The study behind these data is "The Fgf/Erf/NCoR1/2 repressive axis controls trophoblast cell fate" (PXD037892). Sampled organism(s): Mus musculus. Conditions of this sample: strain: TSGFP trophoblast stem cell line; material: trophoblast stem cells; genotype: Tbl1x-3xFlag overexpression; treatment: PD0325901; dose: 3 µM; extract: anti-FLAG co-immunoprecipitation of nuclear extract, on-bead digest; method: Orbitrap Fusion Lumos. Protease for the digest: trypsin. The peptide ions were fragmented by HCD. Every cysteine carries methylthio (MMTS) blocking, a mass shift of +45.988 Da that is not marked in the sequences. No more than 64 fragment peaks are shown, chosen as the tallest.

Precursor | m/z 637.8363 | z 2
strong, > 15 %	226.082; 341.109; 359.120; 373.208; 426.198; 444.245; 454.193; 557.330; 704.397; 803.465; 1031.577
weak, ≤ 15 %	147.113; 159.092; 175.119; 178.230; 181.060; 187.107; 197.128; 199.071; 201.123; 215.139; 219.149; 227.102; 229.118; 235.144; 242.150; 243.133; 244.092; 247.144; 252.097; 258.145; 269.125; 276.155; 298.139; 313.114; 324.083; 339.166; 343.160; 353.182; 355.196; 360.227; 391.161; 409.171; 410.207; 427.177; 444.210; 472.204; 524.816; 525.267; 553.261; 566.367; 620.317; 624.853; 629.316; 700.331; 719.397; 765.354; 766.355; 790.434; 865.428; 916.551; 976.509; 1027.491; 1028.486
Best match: ENDLVFLAPEK - almost certain
Modified residues: none | Precursor error: +2.1 ppm | Bond coverage: 9 of 10 | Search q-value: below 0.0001 | Organism: Mus musculus | Residues whose order the peaks leave open: E1-N2
Peak identities: 147.113 y1 | 201.123 internal-DL-CO | 219.149 internal-VF-CO | 226.082 b2-H2O | 227.102 internal-PE | 229.118 internal-DL | 244.092 b2 | 247.144 internal-VF | 258.145 y2-H2O | 276.155 y2 | 298.139 internal-APE | 341.109 b3-H2O | 343.160 internal-NDL | 355.196 y3-H2O | 359.120 b3 | 360.227 internal-LVF | 373.208 y3 | 444.210 a4 | 444.245 y4 | 454.193 b4-H2O | 472.204 b4 | 553.261 b5-H2O | 557.330 y5 | 629.316 prec-NH3 2+ | 700.331 b6-H2O | 704.397 y6 | 803.465 y7 | 916.551 y8 | 1031.577 y9